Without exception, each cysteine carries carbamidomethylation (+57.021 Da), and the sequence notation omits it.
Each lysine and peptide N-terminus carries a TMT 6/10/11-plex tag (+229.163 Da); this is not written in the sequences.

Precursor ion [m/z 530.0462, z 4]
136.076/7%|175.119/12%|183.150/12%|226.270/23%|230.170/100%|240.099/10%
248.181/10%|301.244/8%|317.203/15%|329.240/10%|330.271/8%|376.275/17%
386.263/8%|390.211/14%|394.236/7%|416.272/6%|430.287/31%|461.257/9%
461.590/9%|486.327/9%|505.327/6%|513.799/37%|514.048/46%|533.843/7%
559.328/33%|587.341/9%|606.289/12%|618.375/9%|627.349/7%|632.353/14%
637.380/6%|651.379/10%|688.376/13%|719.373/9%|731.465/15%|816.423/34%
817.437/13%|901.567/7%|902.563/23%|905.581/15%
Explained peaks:
175.119  y1
390.211  y3
606.289  y5
719.373  y6
587.341  y8^2
317.203  b1
430.287  b2
559.328  b3
688.376  b4
816.423  b5
651.379  b7^2
230.170  cleaved tag
Plausible peptides:
1. SIEEQQKPLTDSQR, 99%
Modifications: only the fixed ones; Formula: C84[13C]8H155N23[15N]2O31; Calculated monoisotopic mass: 2116.1530 Da; Mass error: +1.3 ppm; Share of listed intensity explained: 45%; Cleavages seen: 11 of 13; Protein match: Protein argonaute-2 (AGO2, Q9UKV8); Residues: 242-255; Species: Homo sapiens; Observed mass: 2116.156 Da; Residues the ladder does not order: T10-D11, S12-Q13

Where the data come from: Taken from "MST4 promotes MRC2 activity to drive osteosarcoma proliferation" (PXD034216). The origin of the sample is Homo sapiens. Conditions of this sample: strain: SaOS-2; material: osteosarcoma cells; tmt mix: MST4 overexpression and empty vector control, three replicates each. Digest: trypsin. Fragmentation: HCD; instrument: Orbitrap Fusion.